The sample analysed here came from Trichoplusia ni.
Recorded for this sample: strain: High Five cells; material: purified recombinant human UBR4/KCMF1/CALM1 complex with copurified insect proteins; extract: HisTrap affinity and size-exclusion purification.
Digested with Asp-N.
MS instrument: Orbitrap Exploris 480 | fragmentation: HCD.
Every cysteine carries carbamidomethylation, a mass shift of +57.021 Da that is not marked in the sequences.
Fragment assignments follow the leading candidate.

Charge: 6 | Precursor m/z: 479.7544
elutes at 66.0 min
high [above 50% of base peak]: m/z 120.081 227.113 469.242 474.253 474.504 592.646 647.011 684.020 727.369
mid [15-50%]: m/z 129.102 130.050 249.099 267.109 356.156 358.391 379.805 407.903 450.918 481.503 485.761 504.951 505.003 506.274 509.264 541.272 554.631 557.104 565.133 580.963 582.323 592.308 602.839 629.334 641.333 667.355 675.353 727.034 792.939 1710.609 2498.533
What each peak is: y2 +HA 227.113; y3 +E 356.156; y4 +L 469.242; y5 +L 582.323; b14 3+ 592.308; b15 3+ +F 641.333; b16 3+ +Q 684.020; b17 3+ +E 727.034; immonium F 120.081; b14 3+ isotope 592.646; b17 3+ isotope 727.369
Sequences that fit:
1. DQHQRQIQRRAKDNFQELLLEHA (90%)
Chemical formula: C122H197N43O38
Calculated mass: 2872.4805 Da
Error: +0.8 ppm
Cleavages seen: 8 of 22
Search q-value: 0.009
Protein match: Rho GTPase-activating protein 190 isoform X1 (LOC113498072, A0A7E5VZJ4)
Location: 500-522
Taxon: Trichoplusia ni
Observed mass: 2872.483 Da
Residues whose order the peaks leave open: D1-N14, H22-A23